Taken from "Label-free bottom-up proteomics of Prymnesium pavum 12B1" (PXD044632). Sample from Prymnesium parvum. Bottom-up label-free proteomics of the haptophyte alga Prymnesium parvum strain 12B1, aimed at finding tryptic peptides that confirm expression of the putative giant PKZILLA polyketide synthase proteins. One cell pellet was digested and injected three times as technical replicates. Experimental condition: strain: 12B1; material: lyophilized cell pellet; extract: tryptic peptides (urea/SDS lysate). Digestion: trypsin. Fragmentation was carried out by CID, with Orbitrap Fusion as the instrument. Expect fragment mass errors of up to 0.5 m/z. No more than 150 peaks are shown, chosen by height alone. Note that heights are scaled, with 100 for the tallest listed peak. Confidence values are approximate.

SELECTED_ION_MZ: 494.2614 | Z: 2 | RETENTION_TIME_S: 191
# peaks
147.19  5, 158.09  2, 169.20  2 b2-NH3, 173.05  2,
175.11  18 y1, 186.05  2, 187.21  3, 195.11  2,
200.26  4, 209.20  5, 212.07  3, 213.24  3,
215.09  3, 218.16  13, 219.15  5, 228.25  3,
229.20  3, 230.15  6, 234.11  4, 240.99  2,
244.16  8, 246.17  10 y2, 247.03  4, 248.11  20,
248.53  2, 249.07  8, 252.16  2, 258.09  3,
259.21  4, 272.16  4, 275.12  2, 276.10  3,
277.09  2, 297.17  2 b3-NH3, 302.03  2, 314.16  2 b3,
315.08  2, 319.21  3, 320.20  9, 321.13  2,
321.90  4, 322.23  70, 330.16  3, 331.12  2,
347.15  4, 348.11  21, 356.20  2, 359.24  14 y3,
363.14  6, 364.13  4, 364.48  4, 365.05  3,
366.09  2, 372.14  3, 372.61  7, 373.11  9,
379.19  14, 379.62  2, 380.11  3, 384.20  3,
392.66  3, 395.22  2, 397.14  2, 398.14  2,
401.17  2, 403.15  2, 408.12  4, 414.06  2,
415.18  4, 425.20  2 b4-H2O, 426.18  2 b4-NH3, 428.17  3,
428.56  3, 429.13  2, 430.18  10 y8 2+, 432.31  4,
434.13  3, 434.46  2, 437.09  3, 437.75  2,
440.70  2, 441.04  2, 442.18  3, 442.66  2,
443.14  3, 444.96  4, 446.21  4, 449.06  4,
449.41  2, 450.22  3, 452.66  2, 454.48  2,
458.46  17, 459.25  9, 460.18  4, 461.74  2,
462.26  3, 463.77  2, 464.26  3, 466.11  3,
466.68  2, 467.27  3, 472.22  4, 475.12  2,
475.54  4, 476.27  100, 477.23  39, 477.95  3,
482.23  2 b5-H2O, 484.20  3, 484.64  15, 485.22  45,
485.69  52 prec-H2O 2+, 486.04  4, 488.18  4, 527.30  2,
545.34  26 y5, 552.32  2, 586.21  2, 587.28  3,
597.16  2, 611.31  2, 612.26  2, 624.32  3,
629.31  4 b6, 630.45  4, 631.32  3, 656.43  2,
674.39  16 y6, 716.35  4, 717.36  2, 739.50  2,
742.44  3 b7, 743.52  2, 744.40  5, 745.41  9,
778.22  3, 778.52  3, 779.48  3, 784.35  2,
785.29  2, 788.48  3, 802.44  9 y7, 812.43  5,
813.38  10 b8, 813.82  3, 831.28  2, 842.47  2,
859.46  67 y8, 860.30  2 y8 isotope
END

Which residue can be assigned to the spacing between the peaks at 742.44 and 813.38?
The gap is 70.94, which matches alanine (A), residue mass 71.04.

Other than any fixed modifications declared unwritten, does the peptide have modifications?
No.

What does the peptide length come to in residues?
9 residues in total.

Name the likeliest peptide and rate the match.
KGQEGELAR
P(correct): 0.99

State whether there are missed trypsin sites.
The peptide has 1, after K1.